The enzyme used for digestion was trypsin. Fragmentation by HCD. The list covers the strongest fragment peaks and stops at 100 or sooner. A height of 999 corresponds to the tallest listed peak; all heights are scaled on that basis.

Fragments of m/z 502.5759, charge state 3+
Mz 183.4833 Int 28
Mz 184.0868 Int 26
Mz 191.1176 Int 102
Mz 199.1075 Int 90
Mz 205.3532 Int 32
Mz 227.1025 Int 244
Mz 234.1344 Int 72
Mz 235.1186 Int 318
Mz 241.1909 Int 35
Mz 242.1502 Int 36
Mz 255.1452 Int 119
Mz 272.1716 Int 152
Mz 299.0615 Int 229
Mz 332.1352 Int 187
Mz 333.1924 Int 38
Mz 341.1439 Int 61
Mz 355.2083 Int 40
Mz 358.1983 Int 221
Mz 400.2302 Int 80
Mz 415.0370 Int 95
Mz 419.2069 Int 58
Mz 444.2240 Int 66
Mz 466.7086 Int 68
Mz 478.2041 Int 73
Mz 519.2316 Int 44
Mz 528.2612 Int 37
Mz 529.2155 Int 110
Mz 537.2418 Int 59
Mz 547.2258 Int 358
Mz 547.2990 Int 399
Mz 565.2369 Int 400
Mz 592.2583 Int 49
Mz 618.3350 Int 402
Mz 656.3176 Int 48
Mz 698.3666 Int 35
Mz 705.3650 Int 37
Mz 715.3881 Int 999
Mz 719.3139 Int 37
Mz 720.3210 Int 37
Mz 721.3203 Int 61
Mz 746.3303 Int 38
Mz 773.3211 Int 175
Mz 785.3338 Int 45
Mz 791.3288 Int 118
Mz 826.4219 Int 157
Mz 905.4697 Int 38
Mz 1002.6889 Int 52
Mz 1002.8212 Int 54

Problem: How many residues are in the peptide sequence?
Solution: Residues: 13.

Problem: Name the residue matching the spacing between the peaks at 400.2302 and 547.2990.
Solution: gap=147.0688; residue=phenylalanine (F); residue mass=147.0684

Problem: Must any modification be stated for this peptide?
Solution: None.

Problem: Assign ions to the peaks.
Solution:
y2 +PR: 272.17
y3 +Q: 400.23
y4 +F: 547.30
y5 +A: 618.34
y6 +P: 715.39
y6(2+): 358.20
b2 +HP: 235.12
b4 +DQ: 478.20
b5 +S: 565.24
b7 +PE: 791.33
y2-17: 255.15
y6-17: 698.37
y7-18: 826.42
b3-18: 332.14
b5-18: 547.23
b7-18: 773.32
a5: 537.24
int. PE-28: 199.11
int. PE: 227.10
int. PDQ: 341.14
int. PAFQ: 444.22

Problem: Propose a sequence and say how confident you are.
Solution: {"HPDQSPEPAFQPR": "very strong"}

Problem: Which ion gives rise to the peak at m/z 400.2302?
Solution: That peak, m/z 400.2302, is y3: the last 3 residues (QPR), charge 1+.

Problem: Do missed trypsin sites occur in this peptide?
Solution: It has none.

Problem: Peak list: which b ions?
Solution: b2, b4, b5 and b7.